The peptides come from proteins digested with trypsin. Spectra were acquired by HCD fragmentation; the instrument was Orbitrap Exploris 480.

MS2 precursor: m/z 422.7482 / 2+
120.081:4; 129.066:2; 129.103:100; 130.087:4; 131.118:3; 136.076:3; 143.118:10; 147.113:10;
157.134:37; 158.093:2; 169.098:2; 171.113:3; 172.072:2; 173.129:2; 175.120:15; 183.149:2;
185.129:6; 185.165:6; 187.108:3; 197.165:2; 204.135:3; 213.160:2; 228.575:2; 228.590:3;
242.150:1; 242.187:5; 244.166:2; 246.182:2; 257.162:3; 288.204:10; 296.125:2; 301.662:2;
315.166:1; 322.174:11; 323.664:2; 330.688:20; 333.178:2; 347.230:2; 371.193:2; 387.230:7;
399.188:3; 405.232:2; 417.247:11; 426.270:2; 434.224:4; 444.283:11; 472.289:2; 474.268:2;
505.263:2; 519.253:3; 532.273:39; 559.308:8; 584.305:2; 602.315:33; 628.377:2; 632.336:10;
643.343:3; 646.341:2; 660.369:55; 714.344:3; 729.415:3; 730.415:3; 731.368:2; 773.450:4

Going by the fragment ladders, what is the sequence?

From precursor m/z 422.7482 and charge 2+, the neutral mass comes to 843.482 Da.

Here is the y series, read from the C-terminus and starting from water plus a proton (19.018):
y1 175.120: +156.102 = R
y2 288.204: +113.084 = L/I
y3 417.247: +129.043 = E
y4 532.273: +115.026 = D
y5 660.369: +128.096 = K
y6 773.450: +113.081 = L/I
From the final y ion to the full peptide (MH+): 71.04 = A

With a calculated mass of 843.481 Da, ALKDELR is the matched peptide. The ladders do not distinguish L from I.

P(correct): 99%
Assignments: y5 = 660.369 | y4 = 532.273 | a2 = 157.134 | y5++ = 330.688 | y1 = 175.120 | y3 = 417.247 | y5-NH3++ = 322.174 | y2 = 288.204 | y6++ = 387.230 | b2 = 185.129 | int LK = 242.187 | y6 = 773.450 | y5-NH3 = 643.343 | y1-NH3 = 158.093